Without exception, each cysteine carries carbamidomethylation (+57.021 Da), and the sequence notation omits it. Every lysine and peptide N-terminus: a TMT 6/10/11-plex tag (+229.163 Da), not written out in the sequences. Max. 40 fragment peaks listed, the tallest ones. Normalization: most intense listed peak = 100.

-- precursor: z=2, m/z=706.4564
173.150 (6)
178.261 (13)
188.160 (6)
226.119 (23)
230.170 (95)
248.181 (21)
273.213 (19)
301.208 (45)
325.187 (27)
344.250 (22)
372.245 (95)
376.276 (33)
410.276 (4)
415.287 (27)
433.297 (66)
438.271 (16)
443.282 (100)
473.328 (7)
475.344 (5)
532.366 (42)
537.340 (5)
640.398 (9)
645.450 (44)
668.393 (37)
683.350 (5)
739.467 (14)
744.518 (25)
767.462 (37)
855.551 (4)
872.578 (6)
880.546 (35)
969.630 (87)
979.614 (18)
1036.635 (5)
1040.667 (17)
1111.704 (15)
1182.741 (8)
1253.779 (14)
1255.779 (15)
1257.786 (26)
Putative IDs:
1. AAAPQVLVGK | 0.99
Mods: only the fixed ones
Formula: C59[13C]8H116N14[15N]2O16
Theoretical neutral mass: 1410.8964 Da
Cleavages seen: 9 of 9
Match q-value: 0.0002
Protein match: NADH dehydrogenase [ubiquinone] flavoprotein 3, mitochondrial (Ndufv3, G3HLE5)
Precursor neutral mass: 1410.898 Da
Order not shown by the fragments: none
Explained peaks:
173.150 (6) [?]
178.261 (13) [?]
188.160 (6) [?]
226.119 (23) [internal PQ]
230.170 (95) [tag ion]
248.181 (21) [?]
273.213 (19) [a(1)]
301.208 (45) [b(1)]
325.187 (27) [internal PQV]
344.250 (22) [a(2)]
372.245 (95) [b(2)]
376.276 (33) [y(1)]
410.276 (4) [?]
415.287 (27) [a(3)]
433.297 (66) [y(2)]
438.271 (16) [internal PQVL]
443.282 (100) [b(3)]
473.328 (7) [?]
475.344 (5) [?]
532.366 (42) [y(3)]
537.340 (5) [internal PQVLV]
640.398 (9) [a(5)]
645.450 (44) [y(4)]
668.393 (37) [b(5)]
683.350 (5) [?]
739.467 (14) [a(6)]
744.518 (25) [y(5)]
767.462 (37) [b(6)]
855.551 (4) [y(6)-NH3]
872.578 (6) [y(6)]
880.546 (35) [b(7)]
969.630 (87) [y(7)]
979.614 (18) [b(8)]
1036.635 (5) [b(9)]
1040.667 (17) [y(8)]
1111.704 (15) [y(9)]
1182.741 (8) [?]
1253.779 (14) [?]
1255.779 (15) [?]
1257.786 (26) [?]

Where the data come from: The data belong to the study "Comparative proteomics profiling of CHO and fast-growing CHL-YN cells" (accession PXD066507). The sample was taken from Cricetulus griseus. The sample: tmt channels: CHO-K1-IgG cells, CHL-YN-IgG cells, lung tissue (triplicates); fraction: 12. The peptides come from proteins digested with trypsin. Tandem mass spectra were obtained on Orbitrap Fusion Lumos by means of HCD fragmentation.